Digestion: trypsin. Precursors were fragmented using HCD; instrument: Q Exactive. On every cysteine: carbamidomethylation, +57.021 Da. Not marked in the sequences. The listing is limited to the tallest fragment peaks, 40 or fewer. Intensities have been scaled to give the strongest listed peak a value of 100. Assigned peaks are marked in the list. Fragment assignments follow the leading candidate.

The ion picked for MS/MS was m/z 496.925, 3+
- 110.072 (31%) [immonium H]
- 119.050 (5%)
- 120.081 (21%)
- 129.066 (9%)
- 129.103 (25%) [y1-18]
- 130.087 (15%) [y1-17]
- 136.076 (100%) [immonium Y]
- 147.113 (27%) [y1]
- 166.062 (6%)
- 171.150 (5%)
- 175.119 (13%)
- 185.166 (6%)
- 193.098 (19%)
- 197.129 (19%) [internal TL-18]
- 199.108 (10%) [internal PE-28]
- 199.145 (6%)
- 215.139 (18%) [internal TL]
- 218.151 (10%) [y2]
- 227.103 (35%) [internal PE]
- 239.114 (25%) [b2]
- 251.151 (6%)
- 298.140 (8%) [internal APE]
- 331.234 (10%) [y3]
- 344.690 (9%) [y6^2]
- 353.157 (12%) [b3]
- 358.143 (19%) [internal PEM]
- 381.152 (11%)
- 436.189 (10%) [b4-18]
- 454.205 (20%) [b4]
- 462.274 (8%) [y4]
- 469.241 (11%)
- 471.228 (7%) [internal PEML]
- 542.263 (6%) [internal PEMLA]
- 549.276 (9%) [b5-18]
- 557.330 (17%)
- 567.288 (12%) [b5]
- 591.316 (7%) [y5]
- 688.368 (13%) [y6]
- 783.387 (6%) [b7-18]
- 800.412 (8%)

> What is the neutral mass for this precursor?
1487.753 Da, calculated as (m/z − 1.00728) × 3.

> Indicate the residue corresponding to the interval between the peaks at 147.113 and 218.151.
The peaks are 71.038 apart, matching alanine (A) with residue mass 71.037.

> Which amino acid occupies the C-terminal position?
K, lysine.

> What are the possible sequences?
THNTLYAPEMLAK
Probability correct: 0.99

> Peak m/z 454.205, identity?
The peak at m/z 454.205 is the ion b4, which here means the first 4 residues (THNT), charge 1+.